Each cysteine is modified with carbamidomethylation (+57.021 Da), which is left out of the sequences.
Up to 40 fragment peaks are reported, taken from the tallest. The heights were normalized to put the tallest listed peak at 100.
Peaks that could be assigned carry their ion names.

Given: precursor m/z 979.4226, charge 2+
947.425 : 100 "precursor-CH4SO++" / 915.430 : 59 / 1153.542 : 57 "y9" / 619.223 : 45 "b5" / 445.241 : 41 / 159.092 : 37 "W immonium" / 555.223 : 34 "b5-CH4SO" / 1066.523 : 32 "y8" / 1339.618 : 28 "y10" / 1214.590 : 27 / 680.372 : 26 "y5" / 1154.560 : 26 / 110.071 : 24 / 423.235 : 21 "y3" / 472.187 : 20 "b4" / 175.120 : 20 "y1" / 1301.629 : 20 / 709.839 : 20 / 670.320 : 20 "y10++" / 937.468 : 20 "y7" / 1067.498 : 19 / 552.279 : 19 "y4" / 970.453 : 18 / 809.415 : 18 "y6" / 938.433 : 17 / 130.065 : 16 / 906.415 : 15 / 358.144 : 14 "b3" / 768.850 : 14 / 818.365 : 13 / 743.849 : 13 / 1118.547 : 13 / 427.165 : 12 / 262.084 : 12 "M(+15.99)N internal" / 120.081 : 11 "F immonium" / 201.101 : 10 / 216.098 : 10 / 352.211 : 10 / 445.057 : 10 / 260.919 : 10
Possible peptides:
- (-17.03)-QVM(+15.99)NM(+15.99)WSEQEKETFR [secure]
PTMs: cyclisation to pyroglutamate on the N-terminus, oxidation on M3 and oxidation on M5
Elemental formula: C83H124N22O29S2
Mass error: -2.0 ppm
Bonds covered: 11 of 14
Order not shown by the fragments: Q1-M3, T13-F14

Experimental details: The proteins underwent trypsin digestion. Fragmentation = HCD.